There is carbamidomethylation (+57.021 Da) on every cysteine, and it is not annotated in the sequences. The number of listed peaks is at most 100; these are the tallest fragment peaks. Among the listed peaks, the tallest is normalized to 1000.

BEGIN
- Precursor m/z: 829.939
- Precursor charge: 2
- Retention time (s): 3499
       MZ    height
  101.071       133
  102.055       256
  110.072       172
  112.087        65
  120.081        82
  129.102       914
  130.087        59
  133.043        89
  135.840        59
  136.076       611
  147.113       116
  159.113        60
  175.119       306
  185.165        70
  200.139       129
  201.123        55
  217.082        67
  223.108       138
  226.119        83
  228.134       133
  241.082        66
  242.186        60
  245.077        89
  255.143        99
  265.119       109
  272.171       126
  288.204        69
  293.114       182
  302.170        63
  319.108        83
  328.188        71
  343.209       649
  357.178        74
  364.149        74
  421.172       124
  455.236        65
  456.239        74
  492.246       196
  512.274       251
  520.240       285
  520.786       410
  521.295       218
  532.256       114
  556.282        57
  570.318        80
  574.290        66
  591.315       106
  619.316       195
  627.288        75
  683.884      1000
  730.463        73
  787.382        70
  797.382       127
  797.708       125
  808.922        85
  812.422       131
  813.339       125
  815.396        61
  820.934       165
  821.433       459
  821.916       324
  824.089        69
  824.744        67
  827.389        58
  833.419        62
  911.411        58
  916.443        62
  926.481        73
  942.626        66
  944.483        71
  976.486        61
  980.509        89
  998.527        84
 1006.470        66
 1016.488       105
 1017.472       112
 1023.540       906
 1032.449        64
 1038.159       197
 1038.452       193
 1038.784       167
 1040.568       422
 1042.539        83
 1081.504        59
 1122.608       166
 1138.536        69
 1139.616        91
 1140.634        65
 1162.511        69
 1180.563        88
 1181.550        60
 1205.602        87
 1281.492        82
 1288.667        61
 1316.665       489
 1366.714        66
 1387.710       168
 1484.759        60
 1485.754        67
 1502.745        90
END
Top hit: YEAGVVPPARFEAPR
Est. probability: 99%
Alternative assignments: none in contention
Elemental formula: C76H115N21O21; Monoisotopic mass: 1657.8576 Da; Order not shown by the fragments: Y1-E2, P7-R10, F11-E12
Fragment ions:
175.119 y1
272.171 y2
343.209 y3
570.318 y10^2
683.884 y13^2
293.114 b2
364.149 b3
421.172 b4
520.240 b5
619.316 b6
1040.568 b10
520.786 b10^2
1316.665 b12
1387.710 b13
1484.759 b14
255.143 y2-NH3
926.481 y8-NH3
1122.608 y10-NH3
1023.540 b10-NH3
512.274 b10-NH3^2
265.119 a2
492.246 a5
591.315 a6
1288.667 a12
820.934 prec-H2O^2
821.433 prec-NH3^2
228.134 int(AGV)
357.178 int(EAGV)
102.055 imm(E)
112.087 imm(R-NH3)
120.081 imm(F)
136.076 imm(Y)
1485.754 b14+i

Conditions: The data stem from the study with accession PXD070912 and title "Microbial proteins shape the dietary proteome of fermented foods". Recorded for this sample: material: tempeh; extract: SDS lysate, S-Trap tryptic peptides. Enzyme used for proteolysis: trypsin. Instrument: Orbitrap Exploris 480; fragmentation: HCD.